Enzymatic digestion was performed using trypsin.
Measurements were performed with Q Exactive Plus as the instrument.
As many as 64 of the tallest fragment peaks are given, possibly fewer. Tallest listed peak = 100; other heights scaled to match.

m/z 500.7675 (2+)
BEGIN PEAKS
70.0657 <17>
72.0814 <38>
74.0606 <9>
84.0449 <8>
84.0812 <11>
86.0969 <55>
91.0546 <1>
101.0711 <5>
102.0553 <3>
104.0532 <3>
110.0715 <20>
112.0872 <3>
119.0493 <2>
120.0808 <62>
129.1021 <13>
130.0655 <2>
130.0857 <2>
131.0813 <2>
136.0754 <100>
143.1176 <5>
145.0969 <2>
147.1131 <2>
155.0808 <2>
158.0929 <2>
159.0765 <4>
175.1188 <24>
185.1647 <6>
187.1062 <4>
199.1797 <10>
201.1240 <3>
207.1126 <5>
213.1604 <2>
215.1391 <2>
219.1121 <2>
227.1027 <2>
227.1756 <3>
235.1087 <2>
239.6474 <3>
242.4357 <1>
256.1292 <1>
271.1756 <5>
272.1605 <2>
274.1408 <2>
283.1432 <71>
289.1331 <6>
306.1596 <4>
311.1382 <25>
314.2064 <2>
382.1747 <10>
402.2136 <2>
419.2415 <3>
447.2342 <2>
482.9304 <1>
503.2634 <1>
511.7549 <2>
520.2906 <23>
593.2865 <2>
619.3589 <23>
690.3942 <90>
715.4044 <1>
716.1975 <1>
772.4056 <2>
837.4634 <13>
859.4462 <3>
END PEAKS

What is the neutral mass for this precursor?
Taking the proton mass 1.00728 off the m/z and then multiplying by 2 gives 999.520 Da.

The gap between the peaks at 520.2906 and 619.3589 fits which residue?
Difference 99.0683, in line with valine (V) (residue mass 99.0684).

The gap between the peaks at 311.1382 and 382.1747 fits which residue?
That is a gap of 71.0365, so it matches alanine (A) (residue mass 71.0371).

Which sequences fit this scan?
{"YFAVTLMR": "99%"}

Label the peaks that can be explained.
72.0814 is imm V, 74.0606 is imm T, 86.0969 is imm L/I, 104.0532 is imm M, 112.0872 is imm R-NH3, 120.0808 is imm F, 136.0754 is imm Y, 158.0929 is y1-NH3, 175.1188 is y1, 201.1240 is int VT, 215.1391 is int TL, 219.1121 is int FA, 272.1605 is int AVT, 283.1432 is a2, 289.1331 is y2-NH3, 306.1596 is y2, 311.1382 is b2, 314.2064 is int VTL, 382.1747 is b3, 402.2136 is y3-NH3, 419.2415 is y3, 503.2634 is y4-NH3, 520.2906 is y4, 619.3589 is y5, 690.3942 is y6, 837.4634 is y7

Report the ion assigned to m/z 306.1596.
The peak at m/z 306.1596 is assigned to y2, which represents the last 2 residues (MR), charge 1+.